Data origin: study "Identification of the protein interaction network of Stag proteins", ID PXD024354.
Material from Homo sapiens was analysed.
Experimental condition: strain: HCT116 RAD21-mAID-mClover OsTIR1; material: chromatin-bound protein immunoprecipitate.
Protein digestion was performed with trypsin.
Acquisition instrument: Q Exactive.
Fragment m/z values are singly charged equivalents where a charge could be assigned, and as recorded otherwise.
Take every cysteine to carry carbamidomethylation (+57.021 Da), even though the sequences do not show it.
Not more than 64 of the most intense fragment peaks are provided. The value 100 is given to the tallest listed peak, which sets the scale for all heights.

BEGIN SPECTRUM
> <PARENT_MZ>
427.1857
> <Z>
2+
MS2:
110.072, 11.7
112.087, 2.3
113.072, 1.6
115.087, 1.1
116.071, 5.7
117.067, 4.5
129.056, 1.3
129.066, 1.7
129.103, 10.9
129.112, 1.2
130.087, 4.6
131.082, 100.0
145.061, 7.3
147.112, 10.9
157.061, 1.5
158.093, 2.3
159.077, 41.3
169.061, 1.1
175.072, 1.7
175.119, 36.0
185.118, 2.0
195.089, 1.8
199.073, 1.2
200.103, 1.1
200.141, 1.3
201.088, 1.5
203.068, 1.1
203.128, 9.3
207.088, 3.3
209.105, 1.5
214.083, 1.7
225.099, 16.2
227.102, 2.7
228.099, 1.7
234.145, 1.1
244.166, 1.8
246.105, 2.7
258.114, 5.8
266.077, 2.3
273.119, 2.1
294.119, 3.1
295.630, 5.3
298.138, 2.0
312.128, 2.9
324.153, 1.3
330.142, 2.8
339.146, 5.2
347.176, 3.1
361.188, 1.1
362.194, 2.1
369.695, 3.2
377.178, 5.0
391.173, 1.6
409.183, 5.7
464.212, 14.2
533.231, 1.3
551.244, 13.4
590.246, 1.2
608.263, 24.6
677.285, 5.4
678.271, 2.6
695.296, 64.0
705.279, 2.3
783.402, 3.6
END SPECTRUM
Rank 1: SASGSSSDR (confidence 99%)
Mods: none | Elemental formula: C30H52N12O17 | Error: -0.6 ppm | Share of listed intensity explained: 71% | Cleavages seen: 6 of 8 | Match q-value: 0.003 | Protein match: Serine/arginine repetitive matrix protein 2 (SRRM2, Q9UQ35) | Residues: 2079-2087 | Residues whose order the peaks leave open: S1-A2, S7-D8
Fragment assignments: {"y(1)": 175.119, "y(3)": 377.178, "y(4)": 464.212, "y(5)": 551.244, "y(6)": 608.263, "y(7)": 695.296, "b(2)": 159.077, "b(3)": 246.105, "y(1)-17": 158.093, "y(2)-17": 273.119, "y(5)-18": 533.231, "y(6)-18": 590.246, "y(6)-18(2+)": 295.630, "y(7)-18": 677.285, "y(7)-17": 678.271, "y(7)-18(2+)": 339.146, "b(3)-18": 228.099, "a(2)": 131.082, "internal SG-28": 117.067, "internal SG": 145.061, "internal SS-18": 157.061, "internal SS": 175.072, "internal SD": 203.068, "immonium R-17": 112.087, "immonium R": 129.112}